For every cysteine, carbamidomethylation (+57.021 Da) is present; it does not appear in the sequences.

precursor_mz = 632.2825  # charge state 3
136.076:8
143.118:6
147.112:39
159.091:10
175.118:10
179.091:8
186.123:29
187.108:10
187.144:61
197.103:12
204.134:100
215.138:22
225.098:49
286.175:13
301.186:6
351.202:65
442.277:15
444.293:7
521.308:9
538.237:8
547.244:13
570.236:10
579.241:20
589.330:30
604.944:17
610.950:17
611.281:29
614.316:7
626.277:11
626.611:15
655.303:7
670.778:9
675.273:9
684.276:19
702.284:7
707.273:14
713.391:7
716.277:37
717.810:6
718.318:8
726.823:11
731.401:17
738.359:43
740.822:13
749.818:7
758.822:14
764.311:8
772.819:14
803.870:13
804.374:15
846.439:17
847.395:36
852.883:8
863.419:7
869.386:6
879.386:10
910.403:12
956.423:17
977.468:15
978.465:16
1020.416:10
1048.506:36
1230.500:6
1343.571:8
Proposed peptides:
- HSM[+15.9949]VDRGWGN[+0.9840]GCGLFGK [65%]
- HSMVDRGW[+15.9949]GN[+0.9840]GCGLFGK [35%]
The doubt is over which residue is modified.
Observed mass: 1893.826 Da
Marked peaks for the first candidate:
147.112  y1
159.091  imm(W)
186.123  y2-H2O
187.108  y2-NH3
197.103  a2
204.134  y2
225.098  b2
351.202  y3
521.308  y5
570.236  b10-H2O++
579.241  b10++
610.950  prec-CH4SO+++
611.281  prec-CH4SO+++ isotope
626.277  prec-H2O+++
626.611  prec-NH3+++
655.303  y12++
707.273  b13-H2O++
716.277  b13++
738.359  y7
764.311  b14-NH3++
772.819  b14++
847.395  y16-CH4SO++
879.386  y16++
910.403  y9

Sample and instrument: The study's record names Aedes aegypti and Dengue virus. Enzyme: trypsin.